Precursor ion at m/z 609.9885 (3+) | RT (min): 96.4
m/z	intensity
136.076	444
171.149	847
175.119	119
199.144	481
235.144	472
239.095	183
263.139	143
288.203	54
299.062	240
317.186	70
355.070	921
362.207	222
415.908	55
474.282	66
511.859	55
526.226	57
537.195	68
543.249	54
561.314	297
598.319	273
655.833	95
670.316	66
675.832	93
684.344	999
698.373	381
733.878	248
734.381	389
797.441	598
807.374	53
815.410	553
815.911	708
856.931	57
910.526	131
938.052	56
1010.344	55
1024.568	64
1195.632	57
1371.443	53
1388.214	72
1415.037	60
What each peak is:
y1 +R 175.119
y2 +L 288.203
y3 +W 474.282
y4 +S 561.314
y5 +H 698.373
y6 +V 797.441
y7 +I 910.526
y8 +N 1024.568
y10 +GN 1195.632
y10++ 598.319
y11++ +D 655.833
y12++ +G 684.344
y13++ +V 733.878
y14++ +Y 815.410
b2 +VV 199.144
b3 +Y 362.207
y12-NH3++ 675.832
a2 171.149
int(VY-CO) 235.144
int(VY) 263.139
immonium Y 136.076
y13++ 13C 734.381
y14++ 13C 815.911
Leading candidate: VVYVGDGNNIVHSWLR (prob. 99%)
Precursor error: +0.5 ppm | Share of listed intensity explained: 78% | Bond coverage: 13 of 15 | Residues whose order the peaks leave open: G7-N8

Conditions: The sample was obtained from Chlamydomonas reinhardtii. Sample conditions: material: soluble secretome of mating gametes; extract: SDS-PAGE gel slice, tryptic digest. Digestion: trypsin. Instrument for these spectra: Orbitrap Fusion.